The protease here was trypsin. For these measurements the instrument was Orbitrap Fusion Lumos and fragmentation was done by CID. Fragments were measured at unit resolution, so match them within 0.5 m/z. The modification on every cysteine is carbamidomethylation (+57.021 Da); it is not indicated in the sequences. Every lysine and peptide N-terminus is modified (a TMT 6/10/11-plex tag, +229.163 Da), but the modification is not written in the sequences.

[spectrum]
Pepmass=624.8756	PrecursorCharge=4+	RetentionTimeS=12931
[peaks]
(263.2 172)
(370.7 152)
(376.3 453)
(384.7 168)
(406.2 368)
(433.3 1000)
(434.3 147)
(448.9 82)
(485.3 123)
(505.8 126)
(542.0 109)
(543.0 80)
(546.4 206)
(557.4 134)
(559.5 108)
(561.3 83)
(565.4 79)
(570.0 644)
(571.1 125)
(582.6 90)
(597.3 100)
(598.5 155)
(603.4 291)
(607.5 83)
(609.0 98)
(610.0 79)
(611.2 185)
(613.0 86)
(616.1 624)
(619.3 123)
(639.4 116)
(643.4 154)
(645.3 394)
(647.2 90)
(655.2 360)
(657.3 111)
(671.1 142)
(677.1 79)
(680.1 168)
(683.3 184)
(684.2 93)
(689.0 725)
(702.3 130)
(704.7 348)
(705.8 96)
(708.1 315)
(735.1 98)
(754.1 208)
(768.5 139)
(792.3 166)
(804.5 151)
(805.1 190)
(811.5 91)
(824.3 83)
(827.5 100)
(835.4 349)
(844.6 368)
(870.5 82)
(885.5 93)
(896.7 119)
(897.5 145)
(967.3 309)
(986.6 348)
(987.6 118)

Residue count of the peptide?
The peptide is 22 residues long.

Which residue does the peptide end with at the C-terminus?
K = lysine.

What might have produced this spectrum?
LAAGLLQNQVAVVTGGATGIGK, almost certain

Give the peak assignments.
  376.3 y1
  433.3 y2
  434.3 y2 13C
  485.3 b3
  546.4 y3
  570.0 b9++
  603.4 y4
  655.2 b11++
  680.1 y13++
  704.7 b12++
  754.1 b13++
  768.5 b6
  804.5 b14++
  967.3 b19-H2O++

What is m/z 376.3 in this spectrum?
The ion y1 gives the peak at m/z 376.3; it corresponds to the last residue (K), charge 1+.

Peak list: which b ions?
b3, b6, b9, b11, b12, b13 and b14.